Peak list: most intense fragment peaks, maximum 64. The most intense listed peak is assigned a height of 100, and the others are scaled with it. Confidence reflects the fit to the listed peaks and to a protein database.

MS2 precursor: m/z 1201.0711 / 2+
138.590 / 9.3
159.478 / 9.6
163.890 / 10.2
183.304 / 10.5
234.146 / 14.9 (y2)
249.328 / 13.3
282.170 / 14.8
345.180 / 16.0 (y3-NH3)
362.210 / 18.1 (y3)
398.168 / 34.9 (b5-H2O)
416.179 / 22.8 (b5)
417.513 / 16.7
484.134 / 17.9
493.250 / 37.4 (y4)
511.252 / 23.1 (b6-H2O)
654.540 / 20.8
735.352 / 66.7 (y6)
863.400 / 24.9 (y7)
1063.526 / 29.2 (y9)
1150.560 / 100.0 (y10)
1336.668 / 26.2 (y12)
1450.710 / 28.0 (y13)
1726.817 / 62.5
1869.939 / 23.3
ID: VGSGDLFSGMNSVSSIQNQMQSK - 0.90
Mods: none
Chemical formula: C98H161N29O37S2
Calculated monoisotopic mass: 2400.1050 Da
Precursor error: +9.4 ppm
Species: Homo sapiens
Precursor neutral mass: 2400.128 Da
Stretches of unproven order: V1-D5, L6-M10, S12-V13, S15-I16, N18-Q19, S22-K23

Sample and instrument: Sample species: Homo sapiens. Tandem mass spectra were obtained by HCD.